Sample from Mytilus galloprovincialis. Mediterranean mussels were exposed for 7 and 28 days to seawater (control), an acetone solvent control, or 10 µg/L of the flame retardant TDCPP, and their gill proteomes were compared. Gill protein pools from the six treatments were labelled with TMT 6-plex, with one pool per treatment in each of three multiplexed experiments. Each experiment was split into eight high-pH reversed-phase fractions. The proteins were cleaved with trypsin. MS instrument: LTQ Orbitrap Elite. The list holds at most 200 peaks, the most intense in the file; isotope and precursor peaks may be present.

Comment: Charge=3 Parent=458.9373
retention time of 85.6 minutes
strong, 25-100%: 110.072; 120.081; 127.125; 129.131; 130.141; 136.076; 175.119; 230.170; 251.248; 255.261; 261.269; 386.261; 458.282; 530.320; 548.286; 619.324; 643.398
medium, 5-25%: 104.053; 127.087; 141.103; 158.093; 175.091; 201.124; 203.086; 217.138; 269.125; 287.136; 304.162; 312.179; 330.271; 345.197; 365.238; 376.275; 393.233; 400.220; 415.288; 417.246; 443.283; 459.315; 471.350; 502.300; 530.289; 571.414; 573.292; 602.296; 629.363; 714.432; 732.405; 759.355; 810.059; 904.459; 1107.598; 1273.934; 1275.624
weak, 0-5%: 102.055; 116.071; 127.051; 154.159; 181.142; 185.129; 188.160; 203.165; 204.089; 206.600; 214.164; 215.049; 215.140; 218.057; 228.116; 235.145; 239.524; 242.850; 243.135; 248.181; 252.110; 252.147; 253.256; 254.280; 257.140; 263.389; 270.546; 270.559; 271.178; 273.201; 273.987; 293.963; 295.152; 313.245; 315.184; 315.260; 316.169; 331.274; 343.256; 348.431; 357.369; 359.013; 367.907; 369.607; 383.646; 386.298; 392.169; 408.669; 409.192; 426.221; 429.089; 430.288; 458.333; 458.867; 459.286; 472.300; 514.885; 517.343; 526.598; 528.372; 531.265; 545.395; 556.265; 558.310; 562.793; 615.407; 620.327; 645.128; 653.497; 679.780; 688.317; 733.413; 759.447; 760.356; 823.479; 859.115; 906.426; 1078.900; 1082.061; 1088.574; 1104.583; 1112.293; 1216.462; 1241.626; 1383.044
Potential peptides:
1. IK[+229.1629]GDIAMLER - confident, 99%
Formula: C57[13C]4H108N15[15N]O17S
Precursor mass error: -0.2 ppm
Bonds covered: 8 of 9
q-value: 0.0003
Taxon: Mytilus galloprovincialis
Annotated peaks:
102.055,E immonium
104.053,M immonium
127.125,reporter
129.131,reporter
130.141,reporter
158.093,y1-NH3+
175.119,y1+
230.170,cleaved tag
287.136,y2-NH3+
304.162,y2+
316.169,IAM internal
400.220,y3-NH3+
417.246,y3+
471.350,b2+
528.372,b3+
531.265,y4-NH3+
548.286,y4+
602.296,y5-NH3+
615.407,a4+
619.324,y5+
620.327,y5+ isotope
643.398,b4+
732.405,y6+
733.413,y6+ isotope
904.459,y8+